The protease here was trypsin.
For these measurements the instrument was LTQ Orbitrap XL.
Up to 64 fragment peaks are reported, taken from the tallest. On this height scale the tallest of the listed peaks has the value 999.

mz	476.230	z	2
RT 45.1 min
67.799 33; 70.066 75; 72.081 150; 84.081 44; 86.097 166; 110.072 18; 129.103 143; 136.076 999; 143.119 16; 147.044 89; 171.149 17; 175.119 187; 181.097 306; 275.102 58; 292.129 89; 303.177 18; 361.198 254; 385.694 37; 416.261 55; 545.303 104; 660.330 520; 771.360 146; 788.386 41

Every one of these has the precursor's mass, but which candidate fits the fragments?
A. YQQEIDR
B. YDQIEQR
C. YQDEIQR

C, sequence YQDEIQR. Matches among the b and y ions: 4 for A, 4 for B and 7 for C.

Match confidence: 0.99
What each peak is:
m/z 86.097: imm L/I
m/z 136.076: imm Y
m/z 175.119: y1
m/z 275.102: b2-17
m/z 292.129: b2
m/z 303.177: y2
m/z 385.694: y6-18^2
m/z 416.261: y3
m/z 545.303: y4
m/z 660.330: y5
m/z 771.360: y6-17
m/z 788.386: y6